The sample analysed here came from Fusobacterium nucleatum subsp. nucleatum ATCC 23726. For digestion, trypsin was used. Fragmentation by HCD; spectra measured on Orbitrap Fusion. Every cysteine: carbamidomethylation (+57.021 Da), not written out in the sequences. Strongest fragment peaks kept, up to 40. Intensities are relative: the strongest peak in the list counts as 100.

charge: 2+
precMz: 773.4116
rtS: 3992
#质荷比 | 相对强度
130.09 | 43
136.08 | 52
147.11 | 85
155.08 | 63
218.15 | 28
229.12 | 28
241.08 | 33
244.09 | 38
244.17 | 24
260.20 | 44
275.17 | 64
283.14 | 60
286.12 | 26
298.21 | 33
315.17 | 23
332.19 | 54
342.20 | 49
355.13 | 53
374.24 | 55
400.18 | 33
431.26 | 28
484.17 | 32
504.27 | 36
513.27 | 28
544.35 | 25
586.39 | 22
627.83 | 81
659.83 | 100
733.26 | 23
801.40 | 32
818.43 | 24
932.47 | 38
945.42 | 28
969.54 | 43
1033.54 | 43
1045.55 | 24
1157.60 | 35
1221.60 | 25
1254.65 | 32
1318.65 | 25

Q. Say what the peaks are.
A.
y1+ +K: 147.11
y2+ +A: 218.15
y3+ +G: 275.17
y4+ +V: 374.24
y6+ +LV: 586.39
y11+: 1033.54
y13+ +GM: 1221.60
y14+ +P: 1318.65
y14++: 659.83
y1-NH3+: 130.09
y11-CH4SO+: 969.54
y13-CH4SO+: 1157.60
y14-CH4SO+: 1254.65
y14-CH4SO++: 627.83
int(PGM): 286.12

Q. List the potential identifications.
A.
1. KVPGMGGAM[Oxidation]DLVVGAK, probability 99%

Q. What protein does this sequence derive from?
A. 3-oxoacid CoA-transferase, B subunit (dxnH2, D5RCS1), residues 125 to 140.

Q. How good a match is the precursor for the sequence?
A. The error is +2.1 ppm relative to the theoretical m/z of 773.4100.